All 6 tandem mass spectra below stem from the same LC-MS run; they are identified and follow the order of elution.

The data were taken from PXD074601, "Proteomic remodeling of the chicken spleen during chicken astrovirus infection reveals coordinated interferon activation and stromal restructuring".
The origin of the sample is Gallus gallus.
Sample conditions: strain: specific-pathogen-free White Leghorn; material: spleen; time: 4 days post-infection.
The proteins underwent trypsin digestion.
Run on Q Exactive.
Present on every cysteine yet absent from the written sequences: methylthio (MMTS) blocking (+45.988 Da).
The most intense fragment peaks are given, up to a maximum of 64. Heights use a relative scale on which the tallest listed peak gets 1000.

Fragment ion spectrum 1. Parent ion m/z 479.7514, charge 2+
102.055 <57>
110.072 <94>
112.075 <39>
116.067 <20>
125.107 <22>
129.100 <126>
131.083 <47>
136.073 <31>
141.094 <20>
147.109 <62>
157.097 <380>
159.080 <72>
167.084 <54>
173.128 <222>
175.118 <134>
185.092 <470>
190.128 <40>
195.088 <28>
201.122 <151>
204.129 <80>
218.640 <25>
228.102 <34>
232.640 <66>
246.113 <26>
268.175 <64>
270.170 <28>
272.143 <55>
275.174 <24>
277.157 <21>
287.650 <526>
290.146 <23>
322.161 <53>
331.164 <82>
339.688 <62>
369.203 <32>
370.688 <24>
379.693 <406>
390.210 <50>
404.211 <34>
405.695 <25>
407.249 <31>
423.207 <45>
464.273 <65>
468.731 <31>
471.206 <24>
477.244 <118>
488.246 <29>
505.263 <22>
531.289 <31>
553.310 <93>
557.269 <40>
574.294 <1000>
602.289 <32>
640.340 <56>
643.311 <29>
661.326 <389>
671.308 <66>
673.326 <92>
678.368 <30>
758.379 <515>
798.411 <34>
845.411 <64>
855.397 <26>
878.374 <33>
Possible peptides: {"LSPSPSSQR": 0.99}
Formula: C39H67N13O15 | Theoretical neutral mass: 957.4880 Da | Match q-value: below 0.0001 | Protein's organism: Gallus gallus
Interpreted peaks: 157.097 int. SP-28; 173.128 a2; 175.118 y1; 185.092 int. SP; 201.122 b2; 287.650 y5^2+; 322.161 y6-18^2+; 331.164 y6^2+; 370.688 y7-18^2+; 379.693 y7^2+; 390.210 y3; 423.207 y8^2+; 477.244 y4; 557.269 y5-17; 574.294 y5; 643.311 y6-18; 661.326 y6; 758.379 y7; 845.411 y8

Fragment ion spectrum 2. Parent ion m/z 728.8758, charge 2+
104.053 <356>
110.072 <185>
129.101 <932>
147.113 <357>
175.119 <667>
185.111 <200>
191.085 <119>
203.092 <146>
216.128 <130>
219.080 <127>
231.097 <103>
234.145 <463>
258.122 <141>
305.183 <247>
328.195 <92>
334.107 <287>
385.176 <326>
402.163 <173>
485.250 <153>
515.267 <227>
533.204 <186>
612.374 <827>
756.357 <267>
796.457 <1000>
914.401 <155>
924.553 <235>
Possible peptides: {"MSDAGAKPSPPLASK": 0.99}
Formula: C62H105N17O21S | Theoretical neutral mass: 1455.7392 Da | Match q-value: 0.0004 | Protein's organism: Gallus gallus
Interpreted peaks: 104.053 immonium M; 129.101 y1-18; 147.113 y1; 191.085 a2; 219.080 b2; 234.145 y2; 305.183 y3; 334.107 b3; 533.204 b6; 612.374 y6; 796.457 y8; 924.553 y9

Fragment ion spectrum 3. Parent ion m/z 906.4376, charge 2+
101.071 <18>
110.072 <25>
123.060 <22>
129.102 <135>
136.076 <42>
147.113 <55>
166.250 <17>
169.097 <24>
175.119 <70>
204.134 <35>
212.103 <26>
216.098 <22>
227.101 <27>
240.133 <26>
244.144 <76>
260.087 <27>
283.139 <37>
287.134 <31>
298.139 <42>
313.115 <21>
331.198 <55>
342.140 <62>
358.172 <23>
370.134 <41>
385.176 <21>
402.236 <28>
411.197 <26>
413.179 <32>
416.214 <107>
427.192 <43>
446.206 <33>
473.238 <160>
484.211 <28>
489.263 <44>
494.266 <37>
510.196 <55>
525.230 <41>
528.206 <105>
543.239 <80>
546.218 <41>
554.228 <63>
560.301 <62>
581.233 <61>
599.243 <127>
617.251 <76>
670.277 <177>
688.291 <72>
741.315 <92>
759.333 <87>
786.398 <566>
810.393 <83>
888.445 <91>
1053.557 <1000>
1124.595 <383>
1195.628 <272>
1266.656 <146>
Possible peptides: {"ADGSGGTAAAPAVPEASASPK": 0.90}
Formula: C75H122N22O30 | Theoretical neutral mass: 1810.8697 Da | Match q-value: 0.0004
Interpreted peaks: 129.102 y1-18; 147.113 y1; 169.097 int. AP; 216.098 a3; 227.101 int. PE; 240.133 int. AAP; 260.087 int. DGS; 287.134 int. GGTA; 298.139 int. PEA; 313.115 b4-18; 331.198 y3; 370.134 b5-18; 402.236 y4; 489.263 y5; 528.206 b7-18; 543.239 int. PEASAS; 546.218 b7; 560.301 y6; 599.243 b8-18; 617.251 b8; 670.277 b9-18; 688.291 b9; 741.315 b10-18; 759.333 b10; 786.398 y8; 1053.557 y11; 1124.595 y12; 1195.628 y13; 1266.656 y14

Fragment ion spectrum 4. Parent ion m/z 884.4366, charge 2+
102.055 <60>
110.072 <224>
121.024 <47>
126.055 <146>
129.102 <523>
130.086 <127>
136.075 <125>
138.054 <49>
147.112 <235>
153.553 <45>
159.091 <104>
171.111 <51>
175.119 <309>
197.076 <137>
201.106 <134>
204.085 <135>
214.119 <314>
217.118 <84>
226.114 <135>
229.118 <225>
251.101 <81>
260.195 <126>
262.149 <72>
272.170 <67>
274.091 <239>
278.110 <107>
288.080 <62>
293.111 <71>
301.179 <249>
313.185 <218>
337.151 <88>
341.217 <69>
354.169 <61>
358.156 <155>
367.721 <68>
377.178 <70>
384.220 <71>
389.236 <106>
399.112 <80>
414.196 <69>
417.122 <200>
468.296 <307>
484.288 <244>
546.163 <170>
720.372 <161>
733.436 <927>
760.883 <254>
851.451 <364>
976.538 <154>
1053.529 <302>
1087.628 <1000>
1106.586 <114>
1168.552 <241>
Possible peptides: {"IDENKDGYLTTEELK": 0.99}
Formula: C76H122N18O30 | Theoretical neutral mass: 1766.8574 Da | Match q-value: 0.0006 | Protein's organism: Gallus gallus
Interpreted peaks: 102.055 immonium E; 129.102 y1-18; 130.086 y1-17; 136.075 immonium Y; 147.112 y1; 229.118 b2; 260.195 y2; 358.156 b3; 389.236 y3; 720.372 y6; 1053.529 y9; 1168.552 y10

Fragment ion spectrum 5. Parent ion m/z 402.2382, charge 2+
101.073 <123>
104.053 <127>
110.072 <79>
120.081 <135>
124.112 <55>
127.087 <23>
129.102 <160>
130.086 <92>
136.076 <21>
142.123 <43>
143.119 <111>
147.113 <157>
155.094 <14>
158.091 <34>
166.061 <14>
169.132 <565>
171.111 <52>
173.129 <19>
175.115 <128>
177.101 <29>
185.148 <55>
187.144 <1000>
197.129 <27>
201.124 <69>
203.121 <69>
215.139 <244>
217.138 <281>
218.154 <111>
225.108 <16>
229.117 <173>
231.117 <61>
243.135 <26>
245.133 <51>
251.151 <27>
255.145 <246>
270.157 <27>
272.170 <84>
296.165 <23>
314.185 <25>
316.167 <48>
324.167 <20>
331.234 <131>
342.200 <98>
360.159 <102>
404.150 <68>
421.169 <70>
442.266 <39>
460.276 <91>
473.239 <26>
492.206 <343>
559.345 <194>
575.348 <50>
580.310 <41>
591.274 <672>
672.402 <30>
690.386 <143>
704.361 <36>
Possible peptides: {"LMVELAK": 0.99}
Formula: C36H66N8O10S | Theoretical neutral mass: 802.4623 Da | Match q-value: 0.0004 | Protein's organism: Gallus gallus
Interpreted peaks: 104.053 immonium M; 129.102 y1-18; 130.086 y1-17; 147.113 y1; 201.124 y2-17; 217.138 a2; 218.154 y2; 245.133 b2; 331.234 y3; 342.200 int. VEL; 360.159 int. MVE; 442.266 y4-18; 460.276 y4; 473.239 b4; 559.345 y5; 690.386 y6

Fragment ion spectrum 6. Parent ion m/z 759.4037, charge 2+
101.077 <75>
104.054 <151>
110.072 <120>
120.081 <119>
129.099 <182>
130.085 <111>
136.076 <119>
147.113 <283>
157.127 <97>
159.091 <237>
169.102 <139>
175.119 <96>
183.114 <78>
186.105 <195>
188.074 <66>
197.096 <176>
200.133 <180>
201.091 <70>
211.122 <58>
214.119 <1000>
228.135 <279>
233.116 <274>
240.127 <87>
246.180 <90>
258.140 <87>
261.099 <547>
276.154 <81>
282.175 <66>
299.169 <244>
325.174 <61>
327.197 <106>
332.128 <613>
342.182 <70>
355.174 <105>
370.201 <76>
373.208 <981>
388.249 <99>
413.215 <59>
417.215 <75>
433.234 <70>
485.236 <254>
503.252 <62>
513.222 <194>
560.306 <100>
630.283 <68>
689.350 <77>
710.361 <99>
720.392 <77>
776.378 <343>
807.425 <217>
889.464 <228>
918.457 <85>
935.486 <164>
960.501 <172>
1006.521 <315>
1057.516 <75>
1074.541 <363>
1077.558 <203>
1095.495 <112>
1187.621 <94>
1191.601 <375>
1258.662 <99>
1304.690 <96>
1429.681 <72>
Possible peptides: {"VNINAAQSSFLPEK": 0.99}
Formula: C67H108N18O22 | Theoretical neutral mass: 1516.7886 Da | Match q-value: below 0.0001 | Protein's organism: Gallus gallus
Interpreted peaks: 120.081 immonium F; 130.085 y1-17; 147.113 y1; 214.119 b2; 276.154 y2; 299.169 int. INA; 373.208 y3; 413.215 int. NINA; 720.392 y6; 807.425 y7; 918.457 y8-17; 935.486 y8; 1006.521 y9; 1077.558 y10; 1191.601 y11; 1304.690 y12